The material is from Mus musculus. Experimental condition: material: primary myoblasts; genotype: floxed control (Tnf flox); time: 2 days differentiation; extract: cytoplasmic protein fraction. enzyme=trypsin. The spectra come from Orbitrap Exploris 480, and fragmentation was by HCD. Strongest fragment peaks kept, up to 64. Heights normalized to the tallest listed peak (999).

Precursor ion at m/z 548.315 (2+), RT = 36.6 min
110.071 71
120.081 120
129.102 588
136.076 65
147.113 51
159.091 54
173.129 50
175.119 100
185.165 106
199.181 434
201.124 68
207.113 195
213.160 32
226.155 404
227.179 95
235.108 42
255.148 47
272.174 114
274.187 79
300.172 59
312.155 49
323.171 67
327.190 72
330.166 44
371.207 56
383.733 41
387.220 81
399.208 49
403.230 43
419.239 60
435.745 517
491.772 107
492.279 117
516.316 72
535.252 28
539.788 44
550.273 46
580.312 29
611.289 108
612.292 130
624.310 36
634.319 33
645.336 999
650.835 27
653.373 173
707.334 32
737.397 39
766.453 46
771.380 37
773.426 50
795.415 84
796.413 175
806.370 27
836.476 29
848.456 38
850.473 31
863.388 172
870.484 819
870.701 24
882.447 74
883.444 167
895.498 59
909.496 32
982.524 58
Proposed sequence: LSELHLEVR
Estimated confidence: 99%
Other possibilities: none
Monoisotopic mass: 1094.6084 Da
Intensity explained: 15%
Backbone bonds with an ion: 8 of 8
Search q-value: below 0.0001
Source protein: Protein kinase C and casein kinase II substrate protein 3 (Pacsin3, Q99JB8)
Species: Mus musculus
Observed mass: 1094.615 Da
Peak identities: 175.119 = y1 | 274.187 = y2 | 403.230 = y3 | 516.316 = y4 | 653.373 = y5 | 327.190 = y5^2 | 766.453 = y6 | 383.733 = y6^2 | 895.498 = y7 | 982.524 = y8 | 491.772 = y8^2 | 201.124 = b2 | 330.166 = b3 | 580.312 = b5 | 312.155 = b3-H2O | 173.129 = a2 | 110.071 = immonium H
Further peaks fit a co-eluting peptide: WLAIPDHSR (2+), giving 300.172 = b2 | 371.207 = b3 | 399.208 = y3 | 611.289 = y5 | 795.415 = y7